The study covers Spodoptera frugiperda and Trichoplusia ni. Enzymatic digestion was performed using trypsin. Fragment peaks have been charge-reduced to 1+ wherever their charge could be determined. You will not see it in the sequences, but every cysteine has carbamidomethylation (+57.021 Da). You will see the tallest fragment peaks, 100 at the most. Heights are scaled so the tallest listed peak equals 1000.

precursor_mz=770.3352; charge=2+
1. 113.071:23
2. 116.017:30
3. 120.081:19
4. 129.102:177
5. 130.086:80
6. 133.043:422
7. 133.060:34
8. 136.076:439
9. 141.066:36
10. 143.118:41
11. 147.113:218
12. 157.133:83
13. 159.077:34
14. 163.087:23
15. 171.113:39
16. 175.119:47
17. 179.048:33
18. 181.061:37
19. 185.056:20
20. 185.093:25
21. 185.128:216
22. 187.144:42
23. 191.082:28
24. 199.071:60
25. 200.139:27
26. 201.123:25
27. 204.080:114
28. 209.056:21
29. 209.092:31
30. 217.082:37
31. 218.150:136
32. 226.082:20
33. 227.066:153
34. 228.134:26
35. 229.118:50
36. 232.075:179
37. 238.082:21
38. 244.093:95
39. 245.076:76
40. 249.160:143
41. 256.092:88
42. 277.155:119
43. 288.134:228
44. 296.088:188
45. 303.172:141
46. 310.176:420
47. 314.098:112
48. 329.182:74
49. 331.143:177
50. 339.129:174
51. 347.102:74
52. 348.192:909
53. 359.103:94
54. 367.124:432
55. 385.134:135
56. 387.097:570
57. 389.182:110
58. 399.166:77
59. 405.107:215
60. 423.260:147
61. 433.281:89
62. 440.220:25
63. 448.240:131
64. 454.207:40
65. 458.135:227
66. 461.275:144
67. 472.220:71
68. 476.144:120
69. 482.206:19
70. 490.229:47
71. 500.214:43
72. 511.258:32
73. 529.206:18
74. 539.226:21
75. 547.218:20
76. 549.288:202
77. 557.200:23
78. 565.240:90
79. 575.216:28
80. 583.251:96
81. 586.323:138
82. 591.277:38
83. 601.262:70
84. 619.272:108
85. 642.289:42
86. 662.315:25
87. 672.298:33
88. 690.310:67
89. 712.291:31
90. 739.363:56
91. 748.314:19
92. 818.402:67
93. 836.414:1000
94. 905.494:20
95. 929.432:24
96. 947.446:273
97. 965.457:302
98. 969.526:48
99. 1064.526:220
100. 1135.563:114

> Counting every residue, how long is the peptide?
The peptide has 13 residues.

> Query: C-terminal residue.
The residue is lysine (K).

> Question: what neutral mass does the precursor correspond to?
The calculation (m/z − 1.00728) × 2 returns 1538.656 Da.

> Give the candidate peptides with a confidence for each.
EDCAVEPW[+3.9949]TTEAK (confidence 90%)

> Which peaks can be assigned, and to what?
129.102 (y1-H2O), 130.086 (y1-NH3), 133.043 (Imm-C(cam)), 147.113 (y1), 200.139 (y2-H2O), 201.123 (y2-NH3), 217.082 (a2), 218.150 (y2), 227.066 (b2-H2O), 245.076 (b2), 329.182 (y3-H2O), 331.143 (internal CAV), 347.102 (internal DCA), 387.097 (b3-H2O), 389.182 (internal PW[+3.9949]T), 405.107 (b3), 448.240 (y4), 458.135 (b4-H2O), 476.144 (b4), 490.229 (internal PW[+3.9949]TT), 547.218 (a5), 549.288 (y5), 557.200 (b5-H2O), 575.216 (b5), 619.272 (internal PW[+3.9949]TTE), 690.310 (internal PW[+3.9949]TTEA), 739.363 (y6), 818.402 (y7-H2O), 836.414 (y7), 947.446 (y8-H2O), 965.457 (y8), 1064.526 (y9), 1135.563 (y10)